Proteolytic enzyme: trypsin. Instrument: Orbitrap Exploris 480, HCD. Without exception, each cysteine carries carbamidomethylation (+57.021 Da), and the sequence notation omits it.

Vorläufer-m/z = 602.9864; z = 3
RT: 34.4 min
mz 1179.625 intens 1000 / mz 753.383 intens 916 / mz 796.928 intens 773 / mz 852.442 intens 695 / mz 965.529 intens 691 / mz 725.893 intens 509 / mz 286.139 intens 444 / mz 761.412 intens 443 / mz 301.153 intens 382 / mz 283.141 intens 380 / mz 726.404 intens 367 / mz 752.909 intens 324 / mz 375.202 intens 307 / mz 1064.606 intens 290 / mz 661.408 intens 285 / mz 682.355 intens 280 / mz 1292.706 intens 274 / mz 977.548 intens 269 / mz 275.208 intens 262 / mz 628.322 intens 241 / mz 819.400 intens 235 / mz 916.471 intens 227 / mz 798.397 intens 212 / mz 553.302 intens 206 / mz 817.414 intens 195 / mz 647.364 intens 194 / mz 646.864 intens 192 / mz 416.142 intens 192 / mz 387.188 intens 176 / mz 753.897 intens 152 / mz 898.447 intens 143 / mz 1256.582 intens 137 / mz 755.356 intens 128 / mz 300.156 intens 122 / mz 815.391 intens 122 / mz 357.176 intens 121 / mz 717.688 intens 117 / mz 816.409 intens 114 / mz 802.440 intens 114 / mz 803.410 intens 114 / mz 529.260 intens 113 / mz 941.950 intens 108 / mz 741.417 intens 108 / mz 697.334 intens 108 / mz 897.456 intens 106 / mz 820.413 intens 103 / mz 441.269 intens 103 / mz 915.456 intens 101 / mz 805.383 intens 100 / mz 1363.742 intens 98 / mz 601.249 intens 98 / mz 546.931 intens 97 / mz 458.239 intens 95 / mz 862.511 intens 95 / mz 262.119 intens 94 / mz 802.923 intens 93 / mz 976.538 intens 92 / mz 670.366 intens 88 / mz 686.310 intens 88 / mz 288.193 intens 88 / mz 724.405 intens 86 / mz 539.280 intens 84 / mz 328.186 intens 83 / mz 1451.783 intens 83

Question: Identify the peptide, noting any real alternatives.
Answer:
1. DVAASAIDVLVAEYDKK, confident, 99%

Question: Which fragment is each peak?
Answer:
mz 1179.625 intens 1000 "y10" / mz 753.383 intens 916 "y6" / mz 796.928 intens 773 "y15^2" / mz 852.442 intens 695 "y7" / mz 965.529 intens 691 "y8" / mz 725.893 intens 509 "y13^2" / mz 286.139 intens 444 "b3" / mz 761.412 intens 443 "y14^2" / mz 301.153 intens 382 "unassigned" / mz 283.141 intens 380 "unassigned" / mz 726.404 intens 367 "unassigned" / mz 752.909 intens 324 "unassigned" / mz 375.202 intens 307 "unassigned" / mz 1064.606 intens 290 "y9" / mz 661.408 intens 285 "unassigned" / mz 682.355 intens 280 "unassigned" / mz 1292.706 intens 274 "y11" / mz 977.548 intens 269 "unassigned" / mz 275.208 intens 262 "y2" / mz 628.322 intens 241 "unassigned" / mz 819.400 intens 235 "unassigned" / mz 916.471 intens 227 "unassigned" / mz 798.397 intens 212 "unassigned" / mz 553.302 intens 206 "y4" / mz 817.414 intens 195 "unassigned" / mz 647.364 intens 194 "y11^2 isotope" / mz 646.864 intens 192 "y11^2" / mz 416.142 intens 192 "unassigned" / mz 387.188 intens 176 "int SAID" / mz 753.897 intens 152 "unassigned" / mz 898.447 intens 143 "unassigned" / mz 1256.582 intens 137 "unassigned" / mz 755.356 intens 128 "unassigned" / mz 300.156 intens 122 "int AID" / mz 815.391 intens 122 "unassigned" / mz 357.176 intens 121 "b4" / mz 717.688 intens 117 "unassigned" / mz 816.409 intens 114 "unassigned" / mz 802.440 intens 114 "unassigned" / mz 803.410 intens 114 "unassigned" / mz 529.260 intens 113 "unassigned" / mz 941.950 intens 108 "unassigned" / mz 741.417 intens 108 "unassigned" / mz 697.334 intens 108 "unassigned" / mz 897.456 intens 106 "unassigned" / mz 820.413 intens 103 "unassigned" / mz 441.269 intens 103 "int IDVL" / mz 915.456 intens 101 "unassigned" / mz 805.383 intens 100 "unassigned" / mz 1363.742 intens 98 "y12" / mz 601.249 intens 98 "unassigned" / mz 546.931 intens 97 "unassigned" / mz 458.239 intens 95 "unassigned" / mz 862.511 intens 95 "unassigned" / mz 262.119 intens 94 "unassigned" / mz 802.923 intens 93 "unassigned" / mz 976.538 intens 92 "unassigned" / mz 670.366 intens 88 "unassigned" / mz 686.310 intens 88 "unassigned" / mz 288.193 intens 88 "unassigned" / mz 724.405 intens 86 "unassigned" / mz 539.280 intens 84 "unassigned" / mz 328.186 intens 83 "int IDV" / mz 1451.783 intens 83 "unassigned"

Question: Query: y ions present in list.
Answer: y2, y4, y6, y7, y8, y9, y10, y11, y12, y13, y14 and y15.

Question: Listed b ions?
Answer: b3 and b4.